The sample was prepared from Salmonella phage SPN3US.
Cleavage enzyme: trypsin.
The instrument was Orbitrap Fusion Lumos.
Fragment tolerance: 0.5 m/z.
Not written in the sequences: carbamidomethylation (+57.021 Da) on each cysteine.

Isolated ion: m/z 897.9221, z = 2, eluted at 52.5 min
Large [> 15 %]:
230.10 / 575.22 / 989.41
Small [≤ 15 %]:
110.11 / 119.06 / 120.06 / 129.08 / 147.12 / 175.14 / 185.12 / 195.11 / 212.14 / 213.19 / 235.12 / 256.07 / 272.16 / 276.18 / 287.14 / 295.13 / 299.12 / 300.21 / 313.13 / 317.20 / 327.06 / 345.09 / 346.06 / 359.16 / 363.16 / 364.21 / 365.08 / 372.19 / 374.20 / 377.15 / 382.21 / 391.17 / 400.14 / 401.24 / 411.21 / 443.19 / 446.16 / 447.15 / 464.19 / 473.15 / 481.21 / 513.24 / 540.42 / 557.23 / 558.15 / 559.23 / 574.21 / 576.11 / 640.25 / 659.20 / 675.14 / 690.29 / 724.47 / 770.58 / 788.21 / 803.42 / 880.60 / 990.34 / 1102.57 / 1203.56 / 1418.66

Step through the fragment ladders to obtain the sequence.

From precursor m/z 897.9221 and charge 2+, the neutral mass comes to 1793.830 Da.

Stepping through the y ions from the C-terminus, beginning from water plus a proton (19.018):
y1 175.14: +156.12 = R
y3 391.17: +216.03 = possibly D + T, or E + S
y5 575.22: +184.05 = possibly A + L/I, or P + S
y6 690.29: +115.07 = D
y7 803.42: +113.13 = L/I
y8 989.41: +185.99 = W
y9 1102.57: +113.16 = L/I
y10 1203.56: +100.99 = T
y12 1418.66: +215.10 = possibly K/Q + S, or N + T
End of the y ladder to MH+: 376.18 = residues left unassigned

b ions: N-terminus first, starting mass one proton (1.007):
b2 230.10: +229.09 = possibly D + N, or K/Q + T
b3 377.15: +147.05 = perhaps F, or M(+15.99)
b4 464.19: +87.04 = S

Joining the ladders at b 464.19 and y 1203.56: 128.09 = K/Q

These singly charged ions give only part of the sequence: {229.09}{147.05}S(K/Q)TLWLD{184.05}{216.03}R. Leu and Ile weigh the same, so both are written L.

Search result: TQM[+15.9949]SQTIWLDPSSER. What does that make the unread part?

TQ accounts for the 229.09 gap (calc. 229.106).
M[+15.9949] accounts for the 147.05 gap (calc. 147.035).
PS accounts for the 184.05 gap (calc. 184.085).
SE accounts for the 216.03 gap (calc. 216.075).
Whole peptide: calculated 1793.825 Da, measured 1793.830.

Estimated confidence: 0.99
Fragment ions: y1 175.14; b2-H2O 212.14; b2 230.10; y2-NH3 287.14; b3-H2O 359.16; y3-NH3 374.20; b3 377.15; y3 391.17; b4-H2O 446.16; b4 464.19; y5-H2O 557.23; y5-NH3 558.15; b5-H2O 574.21; y5 575.22; y5 iso1 576.11; y6 690.29; y7 803.42; y8 989.41; y8 iso1 990.34; y9 1102.57; y10 1203.56; y12 1418.66